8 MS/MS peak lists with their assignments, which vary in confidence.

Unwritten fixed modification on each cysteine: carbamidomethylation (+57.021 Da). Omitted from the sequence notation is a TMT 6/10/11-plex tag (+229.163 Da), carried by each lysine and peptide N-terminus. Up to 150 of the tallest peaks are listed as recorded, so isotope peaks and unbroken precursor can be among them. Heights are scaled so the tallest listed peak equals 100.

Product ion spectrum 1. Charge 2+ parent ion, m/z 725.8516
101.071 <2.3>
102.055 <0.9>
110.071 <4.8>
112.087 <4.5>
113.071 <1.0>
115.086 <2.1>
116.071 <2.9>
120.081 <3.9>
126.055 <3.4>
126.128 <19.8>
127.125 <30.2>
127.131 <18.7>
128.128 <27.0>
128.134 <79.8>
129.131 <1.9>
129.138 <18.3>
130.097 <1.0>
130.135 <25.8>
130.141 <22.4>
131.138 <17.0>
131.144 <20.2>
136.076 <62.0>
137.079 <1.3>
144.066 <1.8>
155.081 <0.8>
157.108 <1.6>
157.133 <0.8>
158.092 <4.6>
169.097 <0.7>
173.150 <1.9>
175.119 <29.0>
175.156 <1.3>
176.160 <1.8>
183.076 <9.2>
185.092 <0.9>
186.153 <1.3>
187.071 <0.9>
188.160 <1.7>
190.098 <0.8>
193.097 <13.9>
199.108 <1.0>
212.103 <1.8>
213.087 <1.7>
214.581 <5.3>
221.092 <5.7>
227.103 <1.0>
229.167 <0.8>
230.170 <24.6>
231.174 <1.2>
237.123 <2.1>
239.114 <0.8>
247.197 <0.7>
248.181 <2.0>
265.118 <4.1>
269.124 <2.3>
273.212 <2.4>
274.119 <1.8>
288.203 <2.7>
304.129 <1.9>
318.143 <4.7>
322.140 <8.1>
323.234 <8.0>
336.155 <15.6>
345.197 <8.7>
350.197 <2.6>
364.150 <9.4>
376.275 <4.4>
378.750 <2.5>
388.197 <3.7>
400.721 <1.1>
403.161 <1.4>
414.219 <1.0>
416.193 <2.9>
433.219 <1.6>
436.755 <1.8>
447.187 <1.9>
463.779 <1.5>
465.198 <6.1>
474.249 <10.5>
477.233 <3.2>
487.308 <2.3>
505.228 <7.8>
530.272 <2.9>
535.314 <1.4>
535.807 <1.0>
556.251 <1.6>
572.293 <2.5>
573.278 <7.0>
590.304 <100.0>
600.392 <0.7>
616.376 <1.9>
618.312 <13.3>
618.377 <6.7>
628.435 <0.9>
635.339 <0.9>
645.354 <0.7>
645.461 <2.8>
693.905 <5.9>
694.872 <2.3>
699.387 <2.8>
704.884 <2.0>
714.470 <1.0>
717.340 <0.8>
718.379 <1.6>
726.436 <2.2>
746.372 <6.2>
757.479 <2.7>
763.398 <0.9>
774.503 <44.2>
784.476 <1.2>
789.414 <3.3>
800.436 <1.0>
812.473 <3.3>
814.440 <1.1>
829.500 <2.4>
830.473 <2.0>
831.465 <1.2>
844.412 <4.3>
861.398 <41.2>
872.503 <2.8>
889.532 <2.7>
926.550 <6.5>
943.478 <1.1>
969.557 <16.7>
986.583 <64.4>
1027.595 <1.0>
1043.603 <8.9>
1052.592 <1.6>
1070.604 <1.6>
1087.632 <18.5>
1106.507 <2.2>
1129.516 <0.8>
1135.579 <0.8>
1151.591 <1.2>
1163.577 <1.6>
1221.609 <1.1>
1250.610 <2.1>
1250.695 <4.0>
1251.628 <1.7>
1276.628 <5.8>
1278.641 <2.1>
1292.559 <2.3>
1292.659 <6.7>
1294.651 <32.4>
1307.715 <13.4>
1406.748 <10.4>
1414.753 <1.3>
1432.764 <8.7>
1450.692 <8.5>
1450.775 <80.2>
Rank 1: DCLQDPGGGFR, possible
What each peak is: y1 +R 175.119 | y6 590.304 | y10 1106.507 | b1 +D 345.197 | b2 +C 505.228 | b3 +L 618.312 | b4 +Q 746.372 | b5 +D 861.398 | b9 1129.516 | y1-H2O 157.108 | y1-NH3 158.092 | y6-NH3 573.278 | a2 477.233 | a4 718.379 | prec-NH3^2 717.340 | prec 1450.692 | PGG internal 212.103 | PGGG internal 269.124 | PGGGF internal 416.193 | imm Q 101.071 | imm R-NH3 112.087 | imm F 120.081 | tag ion 230.170 | reporter 126.128 | reporter 127.125 | reporter 127.131 | reporter 128.128 | reporter 128.134 | reporter 129.131 | reporter 129.138 | reporter 130.135 | reporter 130.141 | reporter 131.138 | reporter 131.144 | tag ion+i 231.174

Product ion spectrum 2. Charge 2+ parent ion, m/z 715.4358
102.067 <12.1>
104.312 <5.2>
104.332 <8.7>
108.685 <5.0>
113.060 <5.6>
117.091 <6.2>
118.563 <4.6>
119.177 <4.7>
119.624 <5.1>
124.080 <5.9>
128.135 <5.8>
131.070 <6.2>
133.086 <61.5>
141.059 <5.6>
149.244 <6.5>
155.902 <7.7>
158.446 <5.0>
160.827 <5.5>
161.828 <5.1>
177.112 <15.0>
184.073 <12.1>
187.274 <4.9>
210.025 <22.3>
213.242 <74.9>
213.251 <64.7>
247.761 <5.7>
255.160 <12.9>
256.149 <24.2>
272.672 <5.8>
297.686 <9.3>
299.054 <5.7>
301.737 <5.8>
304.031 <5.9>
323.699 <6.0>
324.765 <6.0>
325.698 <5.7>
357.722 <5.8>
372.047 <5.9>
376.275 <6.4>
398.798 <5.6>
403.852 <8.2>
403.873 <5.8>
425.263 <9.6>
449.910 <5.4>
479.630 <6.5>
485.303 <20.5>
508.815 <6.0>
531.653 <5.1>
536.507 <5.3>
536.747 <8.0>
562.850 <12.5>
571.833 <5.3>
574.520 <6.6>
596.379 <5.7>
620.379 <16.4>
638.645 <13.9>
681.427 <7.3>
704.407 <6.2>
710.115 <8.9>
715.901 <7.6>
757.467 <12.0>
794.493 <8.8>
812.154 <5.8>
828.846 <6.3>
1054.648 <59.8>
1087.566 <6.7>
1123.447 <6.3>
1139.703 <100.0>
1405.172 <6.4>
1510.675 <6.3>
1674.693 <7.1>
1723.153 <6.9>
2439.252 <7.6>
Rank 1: not identified

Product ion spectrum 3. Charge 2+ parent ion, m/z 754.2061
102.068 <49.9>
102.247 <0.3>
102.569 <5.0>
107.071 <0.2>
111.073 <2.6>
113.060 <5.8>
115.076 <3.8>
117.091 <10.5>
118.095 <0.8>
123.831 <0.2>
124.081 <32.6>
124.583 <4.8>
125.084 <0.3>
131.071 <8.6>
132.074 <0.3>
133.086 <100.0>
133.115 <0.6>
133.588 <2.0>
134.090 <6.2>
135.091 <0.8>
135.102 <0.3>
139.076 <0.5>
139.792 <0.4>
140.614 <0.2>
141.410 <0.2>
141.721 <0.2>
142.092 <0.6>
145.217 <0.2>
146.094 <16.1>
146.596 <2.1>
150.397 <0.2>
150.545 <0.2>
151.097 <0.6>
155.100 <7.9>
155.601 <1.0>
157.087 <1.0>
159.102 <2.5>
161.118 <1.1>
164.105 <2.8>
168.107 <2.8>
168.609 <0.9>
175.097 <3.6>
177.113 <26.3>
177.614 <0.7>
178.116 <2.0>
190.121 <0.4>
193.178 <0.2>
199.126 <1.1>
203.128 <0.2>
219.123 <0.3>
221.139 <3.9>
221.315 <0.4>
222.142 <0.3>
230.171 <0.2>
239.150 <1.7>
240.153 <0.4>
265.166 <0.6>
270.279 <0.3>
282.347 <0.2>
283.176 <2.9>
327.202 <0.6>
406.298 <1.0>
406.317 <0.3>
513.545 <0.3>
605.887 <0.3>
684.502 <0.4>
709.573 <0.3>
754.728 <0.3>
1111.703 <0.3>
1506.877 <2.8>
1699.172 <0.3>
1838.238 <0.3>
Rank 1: no peptide assigned

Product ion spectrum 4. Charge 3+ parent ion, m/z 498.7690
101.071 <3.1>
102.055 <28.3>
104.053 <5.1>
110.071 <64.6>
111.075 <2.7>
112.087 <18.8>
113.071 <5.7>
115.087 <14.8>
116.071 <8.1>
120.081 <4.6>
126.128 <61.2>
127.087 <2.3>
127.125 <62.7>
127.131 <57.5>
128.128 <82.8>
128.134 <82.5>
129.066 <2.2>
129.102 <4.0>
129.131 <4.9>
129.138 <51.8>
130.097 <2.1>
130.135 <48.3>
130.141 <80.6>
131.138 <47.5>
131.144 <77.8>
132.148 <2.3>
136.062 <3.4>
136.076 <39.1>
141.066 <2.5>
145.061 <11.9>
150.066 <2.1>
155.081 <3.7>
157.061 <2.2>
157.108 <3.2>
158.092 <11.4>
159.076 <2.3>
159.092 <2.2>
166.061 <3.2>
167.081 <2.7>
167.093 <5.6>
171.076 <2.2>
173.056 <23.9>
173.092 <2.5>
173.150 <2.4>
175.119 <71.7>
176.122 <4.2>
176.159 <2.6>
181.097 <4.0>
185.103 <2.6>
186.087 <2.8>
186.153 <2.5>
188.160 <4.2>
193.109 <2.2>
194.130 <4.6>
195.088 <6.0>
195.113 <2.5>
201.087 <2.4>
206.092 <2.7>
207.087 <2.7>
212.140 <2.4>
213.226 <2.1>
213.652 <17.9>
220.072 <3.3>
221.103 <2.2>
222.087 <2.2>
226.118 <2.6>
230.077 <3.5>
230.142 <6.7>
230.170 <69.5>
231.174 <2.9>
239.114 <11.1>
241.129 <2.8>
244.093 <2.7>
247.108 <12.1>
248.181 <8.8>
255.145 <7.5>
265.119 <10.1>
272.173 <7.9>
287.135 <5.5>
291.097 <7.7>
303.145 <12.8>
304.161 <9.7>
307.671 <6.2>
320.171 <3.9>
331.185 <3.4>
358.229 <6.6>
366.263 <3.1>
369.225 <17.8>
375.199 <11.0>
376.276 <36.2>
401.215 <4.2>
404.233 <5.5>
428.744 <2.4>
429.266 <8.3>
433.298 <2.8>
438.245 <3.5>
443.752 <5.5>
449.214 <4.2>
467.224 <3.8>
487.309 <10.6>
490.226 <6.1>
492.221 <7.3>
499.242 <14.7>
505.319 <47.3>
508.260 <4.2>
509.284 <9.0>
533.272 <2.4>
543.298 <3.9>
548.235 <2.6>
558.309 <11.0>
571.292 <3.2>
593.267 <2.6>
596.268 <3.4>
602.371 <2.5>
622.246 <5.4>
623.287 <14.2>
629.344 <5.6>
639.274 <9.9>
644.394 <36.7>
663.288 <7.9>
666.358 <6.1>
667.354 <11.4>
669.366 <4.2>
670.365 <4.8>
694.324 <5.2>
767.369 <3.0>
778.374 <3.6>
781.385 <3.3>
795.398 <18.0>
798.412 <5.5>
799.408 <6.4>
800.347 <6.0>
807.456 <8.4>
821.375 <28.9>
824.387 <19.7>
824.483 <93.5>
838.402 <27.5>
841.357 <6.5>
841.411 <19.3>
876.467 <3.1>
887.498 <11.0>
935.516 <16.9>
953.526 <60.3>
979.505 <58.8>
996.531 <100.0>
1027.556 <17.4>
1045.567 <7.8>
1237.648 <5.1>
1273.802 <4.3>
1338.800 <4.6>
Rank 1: no confident match

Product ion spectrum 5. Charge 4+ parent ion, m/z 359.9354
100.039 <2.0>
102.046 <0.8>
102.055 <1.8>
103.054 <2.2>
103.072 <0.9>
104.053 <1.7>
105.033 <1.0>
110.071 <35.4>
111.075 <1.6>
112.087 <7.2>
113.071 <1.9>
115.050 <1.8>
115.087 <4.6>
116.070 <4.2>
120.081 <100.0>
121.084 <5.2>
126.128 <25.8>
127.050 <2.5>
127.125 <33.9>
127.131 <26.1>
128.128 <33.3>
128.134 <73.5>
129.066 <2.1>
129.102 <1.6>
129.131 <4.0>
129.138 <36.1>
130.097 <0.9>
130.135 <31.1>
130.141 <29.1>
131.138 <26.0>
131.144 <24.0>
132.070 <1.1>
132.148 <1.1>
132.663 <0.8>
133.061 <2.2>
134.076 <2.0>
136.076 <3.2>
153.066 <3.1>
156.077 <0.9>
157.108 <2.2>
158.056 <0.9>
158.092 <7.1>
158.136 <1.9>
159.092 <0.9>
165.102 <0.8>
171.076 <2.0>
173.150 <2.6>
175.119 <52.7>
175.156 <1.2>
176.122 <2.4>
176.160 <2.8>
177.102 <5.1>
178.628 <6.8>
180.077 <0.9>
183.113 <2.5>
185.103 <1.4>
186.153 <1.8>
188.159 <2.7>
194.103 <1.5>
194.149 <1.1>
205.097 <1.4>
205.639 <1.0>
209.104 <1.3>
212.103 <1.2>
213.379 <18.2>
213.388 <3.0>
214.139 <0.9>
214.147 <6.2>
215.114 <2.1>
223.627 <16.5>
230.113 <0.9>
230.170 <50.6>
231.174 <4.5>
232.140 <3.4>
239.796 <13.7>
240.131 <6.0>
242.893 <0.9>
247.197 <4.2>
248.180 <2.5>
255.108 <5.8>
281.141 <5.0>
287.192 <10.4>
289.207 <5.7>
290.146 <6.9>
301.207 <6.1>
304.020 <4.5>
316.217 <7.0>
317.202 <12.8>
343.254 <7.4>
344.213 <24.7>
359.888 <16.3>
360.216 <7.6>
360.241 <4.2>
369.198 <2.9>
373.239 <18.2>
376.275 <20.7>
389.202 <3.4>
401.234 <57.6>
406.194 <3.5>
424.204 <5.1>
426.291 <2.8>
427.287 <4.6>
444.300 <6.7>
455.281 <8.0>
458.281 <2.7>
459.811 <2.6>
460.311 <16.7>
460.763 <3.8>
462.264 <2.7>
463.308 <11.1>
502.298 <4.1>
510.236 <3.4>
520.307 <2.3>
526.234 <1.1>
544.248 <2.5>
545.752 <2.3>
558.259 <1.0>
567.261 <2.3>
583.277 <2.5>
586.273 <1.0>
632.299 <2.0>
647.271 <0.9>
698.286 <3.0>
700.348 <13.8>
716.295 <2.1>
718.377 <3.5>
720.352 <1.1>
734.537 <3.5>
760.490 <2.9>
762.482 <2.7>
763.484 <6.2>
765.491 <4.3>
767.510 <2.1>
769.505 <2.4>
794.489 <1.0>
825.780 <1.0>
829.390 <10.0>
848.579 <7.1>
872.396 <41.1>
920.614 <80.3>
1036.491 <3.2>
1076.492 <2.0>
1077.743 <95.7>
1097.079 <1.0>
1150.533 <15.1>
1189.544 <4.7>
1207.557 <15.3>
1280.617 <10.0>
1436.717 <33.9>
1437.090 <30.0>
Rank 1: GGGFGDRDRDR, confident
What each peak is: y1 +R 175.119 | y2 +D 290.146 | y3^2 +R 223.627 | y4^2 +D 281.141 | y5^3 +R 239.796 | y8 +FGD 1036.491 | y10 +GG 1150.533 | b1 +G 287.192 | b2 +G 344.213 | b3 +G 401.234 | b6 +FGD 720.352 | y1-H2O 157.108 | y1-NH3 158.092 | y3-NH3^2 215.114 | y4-NH3 544.248 | y5-NH3 700.348 | y7-NH3 872.396 | y8-NH3^2 510.236 | y9-NH3 1076.492 | y10-NH3^2 567.261 | a2 316.217 | a3 373.239 | prec 1436.717 | imm R-NH3 112.087 | imm F 120.081 | tag ion 230.170 | reporter 126.128 | reporter 127.125 | reporter 127.131 | reporter 128.128 | reporter 128.134 | reporter 129.131 | reporter 129.138 | reporter 130.135 | reporter 130.141 | reporter 131.138 | reporter 131.144 | imm F+i 121.084 | reporter+i 132.148 | y1+i 176.122 | tag ion+i 231.174 | y5^3+i 240.131

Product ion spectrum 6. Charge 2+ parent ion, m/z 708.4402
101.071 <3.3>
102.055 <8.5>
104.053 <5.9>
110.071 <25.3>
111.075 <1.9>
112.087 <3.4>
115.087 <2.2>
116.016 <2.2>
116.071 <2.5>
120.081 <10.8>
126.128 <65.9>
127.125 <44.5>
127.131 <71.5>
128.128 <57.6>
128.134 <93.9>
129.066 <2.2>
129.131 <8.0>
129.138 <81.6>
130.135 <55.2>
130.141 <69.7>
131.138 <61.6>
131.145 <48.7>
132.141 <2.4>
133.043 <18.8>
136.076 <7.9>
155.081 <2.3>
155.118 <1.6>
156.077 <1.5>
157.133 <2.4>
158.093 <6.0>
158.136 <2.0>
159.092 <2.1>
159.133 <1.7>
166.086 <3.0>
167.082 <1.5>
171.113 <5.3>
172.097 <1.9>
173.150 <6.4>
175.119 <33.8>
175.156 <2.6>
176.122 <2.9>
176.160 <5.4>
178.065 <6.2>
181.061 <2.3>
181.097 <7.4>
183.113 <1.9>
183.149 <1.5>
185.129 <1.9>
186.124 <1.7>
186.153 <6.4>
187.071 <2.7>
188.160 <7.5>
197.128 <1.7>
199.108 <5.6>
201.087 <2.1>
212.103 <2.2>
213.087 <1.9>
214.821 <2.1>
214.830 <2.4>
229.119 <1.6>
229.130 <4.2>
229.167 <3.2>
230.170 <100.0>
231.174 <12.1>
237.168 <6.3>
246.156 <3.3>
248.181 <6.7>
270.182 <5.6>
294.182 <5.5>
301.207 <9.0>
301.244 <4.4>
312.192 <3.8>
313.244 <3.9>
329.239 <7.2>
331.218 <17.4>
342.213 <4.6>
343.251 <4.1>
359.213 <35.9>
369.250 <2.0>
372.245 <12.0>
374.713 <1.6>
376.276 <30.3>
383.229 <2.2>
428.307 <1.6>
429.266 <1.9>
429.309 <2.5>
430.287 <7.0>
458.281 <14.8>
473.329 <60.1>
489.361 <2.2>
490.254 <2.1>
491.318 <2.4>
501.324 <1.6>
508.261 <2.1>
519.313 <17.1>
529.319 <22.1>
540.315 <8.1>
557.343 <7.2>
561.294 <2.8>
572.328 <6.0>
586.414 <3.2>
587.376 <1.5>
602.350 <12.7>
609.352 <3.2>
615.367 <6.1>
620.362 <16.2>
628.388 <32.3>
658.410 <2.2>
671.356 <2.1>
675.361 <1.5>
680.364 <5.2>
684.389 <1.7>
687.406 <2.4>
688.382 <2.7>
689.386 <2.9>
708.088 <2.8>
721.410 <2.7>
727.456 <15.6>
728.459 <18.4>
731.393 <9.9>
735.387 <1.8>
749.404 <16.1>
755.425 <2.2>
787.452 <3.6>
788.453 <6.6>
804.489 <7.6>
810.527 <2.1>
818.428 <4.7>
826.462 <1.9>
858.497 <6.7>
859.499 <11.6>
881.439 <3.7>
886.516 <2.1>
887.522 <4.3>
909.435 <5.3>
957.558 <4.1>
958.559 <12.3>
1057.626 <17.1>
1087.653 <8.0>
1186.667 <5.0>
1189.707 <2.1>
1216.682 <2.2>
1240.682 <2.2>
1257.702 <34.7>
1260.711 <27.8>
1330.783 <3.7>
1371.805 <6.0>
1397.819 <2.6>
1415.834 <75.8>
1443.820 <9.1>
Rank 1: not identified

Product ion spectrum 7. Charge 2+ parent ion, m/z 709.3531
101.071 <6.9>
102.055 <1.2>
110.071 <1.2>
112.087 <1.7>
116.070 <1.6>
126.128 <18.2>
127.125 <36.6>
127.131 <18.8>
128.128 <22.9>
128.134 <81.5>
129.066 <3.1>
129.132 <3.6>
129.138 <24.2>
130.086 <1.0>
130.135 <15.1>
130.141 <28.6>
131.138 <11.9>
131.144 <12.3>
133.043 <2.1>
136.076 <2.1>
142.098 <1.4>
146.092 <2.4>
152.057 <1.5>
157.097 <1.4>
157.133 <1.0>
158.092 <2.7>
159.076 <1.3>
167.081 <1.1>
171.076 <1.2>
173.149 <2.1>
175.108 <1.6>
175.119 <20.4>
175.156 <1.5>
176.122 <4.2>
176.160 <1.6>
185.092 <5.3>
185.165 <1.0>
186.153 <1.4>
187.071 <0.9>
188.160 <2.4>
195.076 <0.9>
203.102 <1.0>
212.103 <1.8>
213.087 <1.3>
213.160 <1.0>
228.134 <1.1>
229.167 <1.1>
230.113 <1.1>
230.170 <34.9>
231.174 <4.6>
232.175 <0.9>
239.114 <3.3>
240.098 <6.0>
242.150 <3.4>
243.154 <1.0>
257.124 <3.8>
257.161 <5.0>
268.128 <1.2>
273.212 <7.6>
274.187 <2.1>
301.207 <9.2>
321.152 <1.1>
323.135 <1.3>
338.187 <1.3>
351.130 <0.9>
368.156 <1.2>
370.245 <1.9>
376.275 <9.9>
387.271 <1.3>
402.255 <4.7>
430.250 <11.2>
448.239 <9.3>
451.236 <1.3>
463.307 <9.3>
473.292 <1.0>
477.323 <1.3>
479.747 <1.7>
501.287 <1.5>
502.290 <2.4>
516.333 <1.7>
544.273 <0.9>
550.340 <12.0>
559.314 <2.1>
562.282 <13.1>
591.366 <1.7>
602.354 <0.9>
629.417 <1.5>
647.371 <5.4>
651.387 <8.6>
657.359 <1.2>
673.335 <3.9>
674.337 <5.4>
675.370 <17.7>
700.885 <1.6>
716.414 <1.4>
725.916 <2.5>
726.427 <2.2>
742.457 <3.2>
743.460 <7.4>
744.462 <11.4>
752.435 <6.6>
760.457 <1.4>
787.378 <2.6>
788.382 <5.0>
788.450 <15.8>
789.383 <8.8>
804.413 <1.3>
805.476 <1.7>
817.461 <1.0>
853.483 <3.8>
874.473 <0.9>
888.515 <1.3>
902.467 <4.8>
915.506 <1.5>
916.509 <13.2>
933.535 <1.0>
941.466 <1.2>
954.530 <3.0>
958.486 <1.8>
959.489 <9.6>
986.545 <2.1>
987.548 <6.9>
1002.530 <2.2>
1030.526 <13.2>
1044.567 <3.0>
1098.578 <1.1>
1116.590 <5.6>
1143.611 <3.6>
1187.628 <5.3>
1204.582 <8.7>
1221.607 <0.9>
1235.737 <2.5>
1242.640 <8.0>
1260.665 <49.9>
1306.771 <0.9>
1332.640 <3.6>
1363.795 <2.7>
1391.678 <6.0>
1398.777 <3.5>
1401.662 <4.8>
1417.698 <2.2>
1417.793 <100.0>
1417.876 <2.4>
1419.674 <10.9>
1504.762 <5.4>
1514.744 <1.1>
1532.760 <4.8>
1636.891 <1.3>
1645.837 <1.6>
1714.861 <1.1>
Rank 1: unassigned

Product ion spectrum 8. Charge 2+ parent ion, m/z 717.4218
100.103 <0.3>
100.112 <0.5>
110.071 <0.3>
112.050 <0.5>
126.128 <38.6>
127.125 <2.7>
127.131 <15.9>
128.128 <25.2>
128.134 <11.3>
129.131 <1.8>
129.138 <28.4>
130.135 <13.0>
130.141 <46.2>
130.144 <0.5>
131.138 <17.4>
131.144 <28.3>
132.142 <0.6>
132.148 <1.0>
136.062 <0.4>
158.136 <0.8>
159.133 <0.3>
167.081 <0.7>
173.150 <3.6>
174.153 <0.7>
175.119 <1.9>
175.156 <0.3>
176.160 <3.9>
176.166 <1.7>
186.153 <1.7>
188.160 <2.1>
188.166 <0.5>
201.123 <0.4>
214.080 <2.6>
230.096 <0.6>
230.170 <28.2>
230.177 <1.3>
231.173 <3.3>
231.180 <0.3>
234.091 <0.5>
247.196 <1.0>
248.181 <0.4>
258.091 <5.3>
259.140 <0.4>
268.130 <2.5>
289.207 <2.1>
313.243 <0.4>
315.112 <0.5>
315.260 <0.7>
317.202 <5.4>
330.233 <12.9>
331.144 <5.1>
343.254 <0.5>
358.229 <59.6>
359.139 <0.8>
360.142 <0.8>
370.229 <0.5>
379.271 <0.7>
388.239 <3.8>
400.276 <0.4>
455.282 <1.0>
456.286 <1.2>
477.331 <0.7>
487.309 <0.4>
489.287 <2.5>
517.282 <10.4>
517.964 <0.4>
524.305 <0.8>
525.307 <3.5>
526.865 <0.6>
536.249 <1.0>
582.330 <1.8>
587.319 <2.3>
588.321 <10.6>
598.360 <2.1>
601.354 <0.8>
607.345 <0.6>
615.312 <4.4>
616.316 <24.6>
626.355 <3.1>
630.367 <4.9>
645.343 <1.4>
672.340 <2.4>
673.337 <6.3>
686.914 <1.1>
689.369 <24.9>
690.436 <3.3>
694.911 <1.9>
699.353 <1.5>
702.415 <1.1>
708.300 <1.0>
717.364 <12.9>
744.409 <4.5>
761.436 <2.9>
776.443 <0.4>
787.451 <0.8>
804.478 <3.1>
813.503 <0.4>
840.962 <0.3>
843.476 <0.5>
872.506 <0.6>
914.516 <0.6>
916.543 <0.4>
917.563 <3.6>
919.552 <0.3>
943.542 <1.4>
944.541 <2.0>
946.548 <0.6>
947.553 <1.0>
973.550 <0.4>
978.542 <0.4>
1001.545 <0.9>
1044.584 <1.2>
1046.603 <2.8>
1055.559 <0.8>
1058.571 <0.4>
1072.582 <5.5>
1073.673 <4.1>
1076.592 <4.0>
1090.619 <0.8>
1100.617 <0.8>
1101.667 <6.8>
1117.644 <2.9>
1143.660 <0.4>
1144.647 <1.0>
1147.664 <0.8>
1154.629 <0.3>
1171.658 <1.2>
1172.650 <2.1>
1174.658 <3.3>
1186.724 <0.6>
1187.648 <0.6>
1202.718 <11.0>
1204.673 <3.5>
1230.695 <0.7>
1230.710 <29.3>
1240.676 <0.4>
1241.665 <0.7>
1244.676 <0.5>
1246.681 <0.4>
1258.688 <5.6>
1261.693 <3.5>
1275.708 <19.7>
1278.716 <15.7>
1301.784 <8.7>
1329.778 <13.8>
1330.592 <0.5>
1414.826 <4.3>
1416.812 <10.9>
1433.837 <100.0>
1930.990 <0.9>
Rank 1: unknown

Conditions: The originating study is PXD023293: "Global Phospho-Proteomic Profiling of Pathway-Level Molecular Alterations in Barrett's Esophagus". Species: Homo sapiens. enzyme=trypsin. The experiment used Q Exactive HF-X as its mass spectrometer. Multiply charged fragments may be listed at their singly charged m/z, since the data were charge-deconvoluted.